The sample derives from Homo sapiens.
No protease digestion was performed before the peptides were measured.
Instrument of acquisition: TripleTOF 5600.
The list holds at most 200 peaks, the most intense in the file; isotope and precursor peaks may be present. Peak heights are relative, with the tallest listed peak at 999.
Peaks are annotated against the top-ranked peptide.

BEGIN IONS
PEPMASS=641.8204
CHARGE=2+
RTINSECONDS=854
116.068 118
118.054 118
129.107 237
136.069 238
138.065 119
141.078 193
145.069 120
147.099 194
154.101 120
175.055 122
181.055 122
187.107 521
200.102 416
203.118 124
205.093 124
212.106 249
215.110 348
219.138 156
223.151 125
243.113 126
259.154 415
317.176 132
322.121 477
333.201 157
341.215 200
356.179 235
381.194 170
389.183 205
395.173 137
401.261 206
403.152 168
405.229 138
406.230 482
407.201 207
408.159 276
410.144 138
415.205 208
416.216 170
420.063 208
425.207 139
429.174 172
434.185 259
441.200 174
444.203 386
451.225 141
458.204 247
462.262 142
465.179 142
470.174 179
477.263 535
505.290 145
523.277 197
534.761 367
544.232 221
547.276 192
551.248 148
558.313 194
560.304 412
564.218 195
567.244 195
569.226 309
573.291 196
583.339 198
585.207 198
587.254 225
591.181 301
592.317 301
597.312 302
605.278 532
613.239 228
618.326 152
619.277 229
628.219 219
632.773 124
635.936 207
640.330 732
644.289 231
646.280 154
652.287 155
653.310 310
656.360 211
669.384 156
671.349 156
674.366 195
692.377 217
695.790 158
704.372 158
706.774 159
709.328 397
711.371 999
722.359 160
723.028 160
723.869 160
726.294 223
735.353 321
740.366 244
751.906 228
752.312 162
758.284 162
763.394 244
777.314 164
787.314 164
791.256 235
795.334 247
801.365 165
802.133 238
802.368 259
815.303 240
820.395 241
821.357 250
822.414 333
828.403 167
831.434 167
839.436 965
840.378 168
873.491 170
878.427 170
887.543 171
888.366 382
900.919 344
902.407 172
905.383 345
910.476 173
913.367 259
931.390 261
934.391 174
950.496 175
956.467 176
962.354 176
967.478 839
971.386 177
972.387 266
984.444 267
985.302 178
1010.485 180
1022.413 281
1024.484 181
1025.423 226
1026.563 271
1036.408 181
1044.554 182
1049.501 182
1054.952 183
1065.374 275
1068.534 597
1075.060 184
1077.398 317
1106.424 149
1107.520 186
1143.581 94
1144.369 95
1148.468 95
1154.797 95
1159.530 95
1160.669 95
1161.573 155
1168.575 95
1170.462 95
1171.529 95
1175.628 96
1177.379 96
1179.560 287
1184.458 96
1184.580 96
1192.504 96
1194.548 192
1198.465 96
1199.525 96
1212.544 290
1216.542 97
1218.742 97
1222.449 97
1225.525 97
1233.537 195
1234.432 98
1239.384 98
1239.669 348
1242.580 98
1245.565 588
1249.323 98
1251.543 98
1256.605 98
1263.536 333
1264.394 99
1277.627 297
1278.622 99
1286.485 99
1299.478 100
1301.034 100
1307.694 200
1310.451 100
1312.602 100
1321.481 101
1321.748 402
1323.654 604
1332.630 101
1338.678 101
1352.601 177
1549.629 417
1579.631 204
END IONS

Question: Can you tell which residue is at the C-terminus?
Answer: K (lysine).

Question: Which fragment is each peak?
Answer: 406.230 y4, 477.263 y5 +A, 711.371 y7 +AY, 356.179 y7++, 839.436 y8 +Q, 910.476 y9 +A, 967.478 y10 +G, 1068.534 y11 +T, 534.761 y11++, 215.110 b2 +DV, 444.203 b5 +TGA, 822.414 y8-NH3, 187.107 a2, 416.216 a5

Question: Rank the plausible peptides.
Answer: {"DVTGAQAYASTAK": "confident, 99%"}